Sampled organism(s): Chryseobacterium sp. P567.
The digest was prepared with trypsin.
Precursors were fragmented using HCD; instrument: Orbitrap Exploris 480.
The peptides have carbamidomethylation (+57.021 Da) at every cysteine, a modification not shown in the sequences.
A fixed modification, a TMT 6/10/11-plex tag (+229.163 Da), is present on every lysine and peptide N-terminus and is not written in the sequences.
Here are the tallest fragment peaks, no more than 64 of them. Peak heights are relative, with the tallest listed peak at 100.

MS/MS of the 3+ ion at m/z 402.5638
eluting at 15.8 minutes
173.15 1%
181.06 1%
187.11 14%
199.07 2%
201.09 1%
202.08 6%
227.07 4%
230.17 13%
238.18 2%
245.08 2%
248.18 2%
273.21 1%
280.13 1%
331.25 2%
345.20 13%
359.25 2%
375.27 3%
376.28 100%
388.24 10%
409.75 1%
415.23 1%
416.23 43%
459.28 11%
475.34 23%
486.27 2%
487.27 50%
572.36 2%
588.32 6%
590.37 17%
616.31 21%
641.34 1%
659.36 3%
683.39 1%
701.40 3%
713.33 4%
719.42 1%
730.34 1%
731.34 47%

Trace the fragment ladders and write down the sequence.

The precursor is at m/z 402.5638, its charge is 3+, and its neutral mass is 1204.670 Da.

y series, C-terminal residue first, counted from water plus a proton (19.018):
y1 376.28: +357.26 = K(+229.16)
y2 475.34: +99.06 = V
y3 590.37: +115.03 = D
y4 719.42: +129.05 = E
From the final y ion to the full peptide (MH+): 486.26 = tentatively C(+57.02) + P, or E + Q, after taking off the terminal +229.16, order unknown

We read the b series from the N-terminus, starting from a proton (1.007):
b1 345.20: +344.19 = D with the terminal +229.16
b2 416.23: +71.03 = A
b3 487.27: +71.04 = A
b4 616.31: +129.04 = E
b5 731.34: +115.03 = D
Beyond the last b ion, up to the whole peptide (MH+, less water): 456.33 = tentatively K(+229.16) + V, order unknown

This spectrum was matched to DAAEDVK, which has a computed mass of 1204.671 Da.

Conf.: confident
Peak labels: 201.09 = internal AE; 227.07 = internal ED-H2O; 230.17 = whole tag; 238.18 = y2 2+; 245.08 = internal ED; 345.20 = b1; 359.25 = y1-NH3; 376.28 = y1; 388.24 = a2; 416.23 = b2; 459.28 = a3; 475.34 = y2; 487.27 = b3; 572.36 = y3-H2O; 588.32 = a4; 590.37 = y3; 616.31 = b4; 701.40 = y4-H2O; 713.33 = b5-H2O; 719.42 = y4; 731.34 = b5